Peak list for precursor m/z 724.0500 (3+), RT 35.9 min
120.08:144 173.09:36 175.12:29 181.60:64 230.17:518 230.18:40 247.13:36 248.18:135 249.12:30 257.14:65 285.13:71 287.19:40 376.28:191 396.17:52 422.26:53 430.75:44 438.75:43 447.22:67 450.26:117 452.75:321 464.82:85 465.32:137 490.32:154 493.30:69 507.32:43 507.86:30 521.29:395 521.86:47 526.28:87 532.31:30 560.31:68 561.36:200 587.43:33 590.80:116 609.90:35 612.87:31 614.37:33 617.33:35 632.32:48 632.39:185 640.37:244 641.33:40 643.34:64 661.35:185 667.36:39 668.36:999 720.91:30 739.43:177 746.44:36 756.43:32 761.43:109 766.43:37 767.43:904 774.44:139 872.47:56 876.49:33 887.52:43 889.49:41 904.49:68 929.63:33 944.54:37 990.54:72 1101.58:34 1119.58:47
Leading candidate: [+229.1629]-GYAFVHFETQEAANK[+229.1629]
Match confidence: very high
Could also be: n/a
Modified residues: a TMT 6/10/11-plex tag on the N-terminus and a TMT 6/10/11-plex tag on K15
Order not shown by the fragments: none
Peak annotations:
b4: 668.36
b5: 767.43
whole tag: 230.17
b3: 521.29
b6^2: 452.75
a4: 640.37
y3: 561.36
y1: 376.28
y4: 632.39
a5: 739.43
y2: 490.32
imm. F: 120.08
b2: 450.26
b8^2: 590.80
y5: 761.43
b7^2: 526.28
y7: 990.54
int(HF): 285.13
a3: 493.30
b6: 904.49
int(HF-CO): 257.14
y6-NH3: 872.47
a2: 422.26
b9-H2O^2: 632.32
y8: 1119.58
y6: 889.49
b1: 287.19
b9^2: 641.33
y8-H2O: 1101.58
a6: 876.49

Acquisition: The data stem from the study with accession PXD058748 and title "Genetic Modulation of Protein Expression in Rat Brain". Species of origin: Rattus norvegicus. Experimental condition: material: whole brain. Proteins were digested with trypsin. Fragmentation: HCD; instrument: Orbitrap Fusion.